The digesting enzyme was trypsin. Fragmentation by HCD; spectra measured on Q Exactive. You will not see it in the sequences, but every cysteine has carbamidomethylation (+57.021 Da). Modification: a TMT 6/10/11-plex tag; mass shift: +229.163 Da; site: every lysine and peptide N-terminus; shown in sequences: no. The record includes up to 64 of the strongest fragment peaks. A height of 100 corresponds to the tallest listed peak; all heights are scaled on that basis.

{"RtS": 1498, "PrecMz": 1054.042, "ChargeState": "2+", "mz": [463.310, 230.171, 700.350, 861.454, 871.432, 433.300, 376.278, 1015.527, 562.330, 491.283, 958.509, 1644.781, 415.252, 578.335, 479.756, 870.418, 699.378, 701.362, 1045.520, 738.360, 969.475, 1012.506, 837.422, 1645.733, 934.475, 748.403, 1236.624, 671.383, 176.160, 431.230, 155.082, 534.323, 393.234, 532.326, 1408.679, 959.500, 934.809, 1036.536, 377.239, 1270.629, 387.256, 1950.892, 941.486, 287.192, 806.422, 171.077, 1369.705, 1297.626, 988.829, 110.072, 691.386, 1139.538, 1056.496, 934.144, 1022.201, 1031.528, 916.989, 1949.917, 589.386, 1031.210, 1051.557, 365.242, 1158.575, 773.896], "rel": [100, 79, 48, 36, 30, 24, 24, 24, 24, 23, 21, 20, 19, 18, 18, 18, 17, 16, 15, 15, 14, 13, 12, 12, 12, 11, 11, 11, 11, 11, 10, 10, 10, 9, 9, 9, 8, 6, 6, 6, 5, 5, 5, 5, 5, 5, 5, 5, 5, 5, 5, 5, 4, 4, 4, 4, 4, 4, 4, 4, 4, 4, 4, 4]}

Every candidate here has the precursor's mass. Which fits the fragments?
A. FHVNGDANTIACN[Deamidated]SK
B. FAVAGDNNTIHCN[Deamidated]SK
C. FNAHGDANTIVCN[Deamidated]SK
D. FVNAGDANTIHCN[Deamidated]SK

Candidate C.

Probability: 0.99
Marked peaks: 110.07 [immonium H], 230.17 [intact tag], 376.28 [y1], 377.24 [b1], 463.31 [y2], 491.28 [b2], 534.32 [a3], 562.33 [b3], 578.34 [y3], 671.38 [a4], 699.38 [b4], 738.36 [y4], 837.42 [y5], 871.43 [b6], 1045.52 [precursor-NH3++], 1051.56 [y7], 1056.50 [b8], 1139.54 [b9-H2O], 1236.62 [y9], 1270.63 [b10], 1369.71 [b11], 1408.68 [y11], 1644.78 [b13]